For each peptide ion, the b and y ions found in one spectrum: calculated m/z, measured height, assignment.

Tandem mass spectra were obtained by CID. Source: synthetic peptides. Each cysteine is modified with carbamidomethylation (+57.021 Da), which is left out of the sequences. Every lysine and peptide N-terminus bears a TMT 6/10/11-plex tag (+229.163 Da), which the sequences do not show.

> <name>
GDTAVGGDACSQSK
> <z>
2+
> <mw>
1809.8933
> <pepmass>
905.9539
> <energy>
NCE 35
m/e	height [%]	assignment
1138.5360	100.00	y9
574.3034	85.99	b4
673.3718	77.98	b5
402.2186	68.99	b2
1409.6892	42.99	y12
1237.6044	36.01	y10
503.2663	31.01	b3
730.3933	27.00	b6
376.2757	21.00	y1
678.3984	21.00	y4
838.4290	21.00	y5
787.4147	20.00	b7
909.4661	20.00	y6
1081.5145	20.00	y8
463.3078	18.99	y2
1024.4930	15.00	y7
973.4788	14.00	b9
1133.5094	12.00	b10
1348.6001	12.00	b12
591.3663	11.00	y3
1308.6415	10.00	y11
1435.6321	10.00	b13
1220.5415	8.00	b11
287.1917	5.00	b1
1524.7162	3.00	y13
762.8617	2.00	y13++
705.3483	1.00	y12++
//

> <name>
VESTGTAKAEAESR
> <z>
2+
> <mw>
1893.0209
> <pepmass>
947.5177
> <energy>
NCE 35
m/e	height [%]	assignment
718.8807	100.00	y12++
1432.8048	84.42	b10
1632.8845	84.42	b12
860.4619	77.78	b13++
1436.7543	77.78	y12
816.9459	75.54	b12++
1565.7969	71.09	y13
458.2812	68.90	b2
462.2307	66.65	y4
1248.6746	64.45	y10
716.9060	53.32	b10++
1232.7251	46.66	b8
662.3104	39.99	y6
1349.7222	39.99	y11
1019.5683	35.55	y7
1090.6053	35.55	y8
783.4020	33.33	y13++
1719.9165	33.33	b13
329.2386	31.10	b1
545.3132	31.10	b3
703.3824	31.10	b5
752.4246	26.66	b11++
804.4301	24.44	b6
875.4672	24.44	b7
1191.6531	24.44	y9
616.8661	22.22	b8++
1303.7622	22.22	b9
646.3609	20.00	b4
652.3847	20.00	b9++
591.2733	15.55	y5
1503.8419	15.55	b11
624.8409	11.11	y10++
675.3647	8.89	y11++
545.8063	6.67	y8++
391.1936	4.44	y3
596.3302	2.22	y9++
//

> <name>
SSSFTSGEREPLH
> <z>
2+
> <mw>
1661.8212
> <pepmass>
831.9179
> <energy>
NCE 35
m/e	height [%]	assignment
754.3831	100.00	b12++
649.3147	48.27	b10++
1507.7590	44.82	b12
780.3999	34.47	y6
651.3573	27.59	y5
584.7935	24.13	b9++
673.8204	24.13	y12++
1297.6222	24.13	b10
1012.4785	20.69	b8
697.8411	17.24	b11++
638.3347	13.79	b4
739.3824	13.79	b5
1168.5796	13.79	b9
366.2136	10.35	y3
495.2562	10.35	y4
586.7884	10.35	y10++
837.4213	10.35	y7
1172.5695	10.35	y10
1346.6335	10.35	y12
317.2022	6.90	b1
404.2343	6.90	b2
419.2143	6.90	y7++
883.4359	6.90	b7
924.4534	6.90	y8
1025.5011	6.90	y9
1259.6014	6.90	y11
269.1608	3.45	y2
630.3044	3.45	y11++
//

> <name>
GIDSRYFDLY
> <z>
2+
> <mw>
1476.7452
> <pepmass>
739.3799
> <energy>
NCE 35
m/e	height [%]	assignment
592.3009	100.00	b8++
515.3027	60.01	b3
963.4570	49.00	y7
648.8429	15.00	b9++
400.2757	4.00	b2
379.7216	3.00	b5++
534.7874	3.00	b7++
287.1917	2.00	b1
602.3347	2.00	b4
1078.4840	2.00	y8
876.4250	1.00	y6
//

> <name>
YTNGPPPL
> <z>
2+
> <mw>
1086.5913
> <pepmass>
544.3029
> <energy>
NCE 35
m/e	height [%]	assignment
326.2074	100.00	y3
762.3984	88.24	b5
665.3456	82.35	b4
423.2602	76.47	y4
494.2812	70.59	b2
480.2816	58.82	y5
608.3242	35.29	b3
229.1547	29.41	y2
594.3246	23.53	y6
859.4511	23.53	b6
393.2336	17.65	b1
956.5039	5.88	b7
//

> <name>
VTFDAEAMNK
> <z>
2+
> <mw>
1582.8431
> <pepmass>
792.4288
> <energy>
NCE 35
m/e	height [%]	assignment
692.3817	100.00	b4
892.4760	85.99	y6
1255.6190	29.00	y9
329.2386	14.00	b1
621.3591	14.00	y3
1007.5029	14.00	y7
963.4985	13.00	b7
1154.5713	12.00	y8
490.3187	11.00	y2
763.4188	10.00	b5
376.2757	9.00	y1
430.2863	9.00	b2
821.4388	9.00	y5
1094.5389	8.00	b8
577.3547	6.00	b3
1208.5819	6.00	b9
//

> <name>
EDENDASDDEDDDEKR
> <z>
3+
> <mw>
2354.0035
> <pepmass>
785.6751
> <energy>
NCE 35
m/e	height [%]	assignment
762.3366	100.00	y11++
625.7885	72.02	y8++
568.2751	64.99	y7++
832.3522	60.01	b5
446.2403	47.00	y5++
388.7268	38.99	y4++
1105.4482	34.01	b8
331.2133	33.01	y3++
1220.4752	32.01	b9
474.2397	27.00	b2
941.3928	26.00	y14++
266.6920	24.00	y2++
1090.9532	20.00	b15++
503.7538	18.99	y6++
1464.5448	12.00	b11
1579.5717	11.00	b12
903.3893	10.00	b6
998.9063	10.00	y15++
876.8715	9.00	y13++
1694.5986	9.00	b13
603.2823	8.00	b3
717.3253	8.00	b4
359.2128	7.00	b1
726.8181	7.00	y10++
1349.5178	7.00	b10
990.4213	6.00	b7
661.4194	5.00	y3
683.3020	4.00	y9++
891.4733	4.00	y5
1823.6412	4.00	b14
532.3768	3.00	y2
819.8500	3.00	y12++
1135.5428	3.00	y7
1006.5002	2.00	y6
1250.5698	2.00	y8
1523.6659	1.00	y11
//

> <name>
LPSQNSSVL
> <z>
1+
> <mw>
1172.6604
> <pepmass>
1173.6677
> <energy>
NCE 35
m/e	height [%]	assignment
1042.5730	100.00	b8
831.4207	64.01	y8
943.5046	54.98	b7
856.4726	21.00	b6
769.4406	18.99	b5
655.3976	13.00	b4
343.2543	5.00	b1
527.3391	4.00	b3
647.3359	4.00	y6
440.3070	2.00	b2
//

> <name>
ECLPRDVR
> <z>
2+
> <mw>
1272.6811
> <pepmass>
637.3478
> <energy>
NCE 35
m/e	height [%]	assignment
1000.5084	100.00	b6
274.1874	60.99	y2
500.7578	4.00	b6++
359.2128	3.00	b1
389.2143	3.00	y3
458.2451	3.00	y7++
519.2435	3.00	b2
550.2920	3.00	b7++
885.4814	3.00	b5
915.4829	3.00	y7
1099.5768	3.00	b7
642.3682	2.00	y5
443.2443	1.00	b5++
//

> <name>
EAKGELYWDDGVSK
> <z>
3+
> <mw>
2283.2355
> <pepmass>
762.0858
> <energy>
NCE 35
m/e	height [%]	assignment
833.4299	100.00	b10++
775.9164	68.99	b9++
619.3976	48.00	y4
625.3633	48.00	b7++
487.2896	33.01	b5++
543.8316	26.00	b6++
734.4246	26.00	y5
463.3078	24.00	y2
718.4030	18.99	b8++
849.4515	18.99	y6
911.4748	13.00	b12++
1035.5309	13.00	y7
861.9406	12.00	b11++
376.2757	6.00	y1
1198.5941	6.00	y8
562.3762	5.00	y3
359.2128	4.00	b1
954.9908	4.00	b13++
963.5223	4.00	y13++
1249.7192	4.00	b7
1311.6782	4.00	y9
394.2575	3.00	b3++
422.7683	3.00	b4++
928.0037	3.00	y12++
1086.6559	3.00	b6
973.5718	2.00	b5
1665.8524	2.00	b10
430.2499	1.00	b2
787.5078	1.00	b3
1497.7423	1.00	y11
//

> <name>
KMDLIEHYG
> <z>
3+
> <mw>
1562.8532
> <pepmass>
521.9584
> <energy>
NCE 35
m/e	height [%]	assignment
594.8568	100.00	b6++
663.3862	100.00	b7++
417.2514	15.00	b3++
239.1026	10.00	y2
530.3354	10.00	b5++
473.7934	6.00	b4++
376.1616	3.00	y3
731.3723	3.00	y6
1188.7063	3.00	b6
//

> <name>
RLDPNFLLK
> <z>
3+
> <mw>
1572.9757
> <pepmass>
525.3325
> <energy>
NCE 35
m/e	height [%]	assignment
307.6948	100.00	b3++
960.6080	28.00	y6
489.3598	8.00	y2
376.2757	4.00	y1
543.3189	4.00	b7++
614.3823	4.00	b3
193.6393	3.00	b1++
480.8076	3.00	y6++
486.7769	3.00	b6++
413.2426	2.00	b5++
599.8609	2.00	b8++
602.4438	2.00	y3
749.5123	2.00	y4
250.1813	1.00	b2++
//

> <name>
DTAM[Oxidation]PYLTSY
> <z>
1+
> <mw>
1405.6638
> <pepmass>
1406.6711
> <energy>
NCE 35
m/e	height [%]	assignment
1037.5175	100.00	b7
664.3173	81.74	b4
1138.5652	72.02	b8
924.4334	49.46	b6
1225.5972	43.02	b9
517.2819	35.47	b3
743.3610	18.27	y6
446.2448	11.83	b2
646.3083	6.45	y5
890.3964	5.38	y7
1062.4812	4.30	y9
761.3701	3.23	b5
961.4335	1.07	y8
//